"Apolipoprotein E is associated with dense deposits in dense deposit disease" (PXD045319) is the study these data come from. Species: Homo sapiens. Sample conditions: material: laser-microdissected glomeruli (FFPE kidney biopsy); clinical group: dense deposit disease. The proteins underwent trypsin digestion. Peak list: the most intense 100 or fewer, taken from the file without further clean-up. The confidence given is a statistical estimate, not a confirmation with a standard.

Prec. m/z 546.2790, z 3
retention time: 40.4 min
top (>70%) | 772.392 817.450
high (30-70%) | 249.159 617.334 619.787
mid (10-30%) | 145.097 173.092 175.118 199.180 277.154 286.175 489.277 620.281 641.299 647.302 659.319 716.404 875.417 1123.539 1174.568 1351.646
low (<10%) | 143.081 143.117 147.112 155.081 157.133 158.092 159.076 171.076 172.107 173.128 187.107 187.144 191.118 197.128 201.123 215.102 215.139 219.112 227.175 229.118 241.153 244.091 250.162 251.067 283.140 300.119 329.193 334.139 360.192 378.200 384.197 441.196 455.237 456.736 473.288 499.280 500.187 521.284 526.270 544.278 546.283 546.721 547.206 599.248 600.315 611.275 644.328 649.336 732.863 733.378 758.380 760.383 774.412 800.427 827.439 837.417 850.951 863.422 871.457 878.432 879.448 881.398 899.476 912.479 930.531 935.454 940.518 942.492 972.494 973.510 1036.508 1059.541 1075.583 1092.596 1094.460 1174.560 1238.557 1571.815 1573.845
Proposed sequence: TALIN[Deamidated]STGEEVAM[Oxidation]RK (99%)
Mods: deamidation on N5 and oxidation on M13 | Calculated monoisotopic mass: 1635.8138 Da | Intensity explained: 23% | Backbone bonds with an ion: 9 of 14 | Source protein: Prelamin-A/C (LMNA, P02545) | Precursor neutral mass: 1635.815 Da
Fragment annotation:
- y11++, 619.787
- y12, 1351.646
- b2, 173.092
- a2, 145.097
- y10, 1123.539
- y11-CH4SO, 1174.568
- b3, 286.175
- y11, 1238.557
- y8, 935.454
- y8-CH4SO, 871.457
- y9, 1036.508
- y4, 521.284
- y11-NH3++, 611.275
- y1, 147.112
- y10-CH4SO, 1059.541
- y7, 878.432
- b2-H2O, 155.081
- y13++, 732.863